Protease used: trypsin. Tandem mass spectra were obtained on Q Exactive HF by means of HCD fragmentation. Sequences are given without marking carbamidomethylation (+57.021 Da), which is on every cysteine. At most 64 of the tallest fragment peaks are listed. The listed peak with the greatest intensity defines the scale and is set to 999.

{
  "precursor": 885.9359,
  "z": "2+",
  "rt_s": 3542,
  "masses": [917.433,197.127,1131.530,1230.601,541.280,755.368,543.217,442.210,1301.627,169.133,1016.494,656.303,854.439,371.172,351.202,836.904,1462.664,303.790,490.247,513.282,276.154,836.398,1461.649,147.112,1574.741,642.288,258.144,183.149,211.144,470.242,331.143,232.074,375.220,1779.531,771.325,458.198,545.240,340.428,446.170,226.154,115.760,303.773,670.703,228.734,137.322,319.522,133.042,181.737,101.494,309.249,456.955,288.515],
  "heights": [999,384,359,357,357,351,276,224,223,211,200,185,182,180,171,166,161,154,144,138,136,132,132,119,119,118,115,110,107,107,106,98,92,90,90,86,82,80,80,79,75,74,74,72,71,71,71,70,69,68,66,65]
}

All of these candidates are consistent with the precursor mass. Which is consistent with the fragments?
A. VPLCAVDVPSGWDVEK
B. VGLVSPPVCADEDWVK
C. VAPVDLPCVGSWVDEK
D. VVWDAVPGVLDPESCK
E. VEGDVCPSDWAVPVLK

Answer: A (VPLCAVDVPSGWDVEK). Compare the matched b and y ions: 17 for A, 2 for B, 4 for C, 2 for D and 2 for E.

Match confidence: near certain, 99%
Matched peaks: 147.112 = y1; 276.154 = y2; 375.220 = y3; 490.247 = y4; 917.433 = y8; 1016.494 = y9; 1131.530 = y10; 1230.601 = y11; 1301.627 = y12; 1461.649 = y13; 1574.741 = y14; 836.398 = y15(2+); 197.127 = b2; 470.242 = b4; 541.280 = b5; 755.368 = b7; 854.439 = b8; 258.144 = y2-H2O; 169.133 = a2; 513.282 = a5; 183.149 = int. PL-CO; 211.144 = int. PL; 232.074 = int. CA; 331.143 = int. CAV; 371.172 = int. PLC; 442.210 = int. PLCA; 446.170 = int. CAVD; 458.198 = int. GWDV; 543.217 = int. PSGWD; 642.288 = int. PSGWDV; 656.303 = int. PLCAVD; 133.042 = imm. C(cam); 836.904 = y15(2+) iso1; 1462.664 = y13 iso1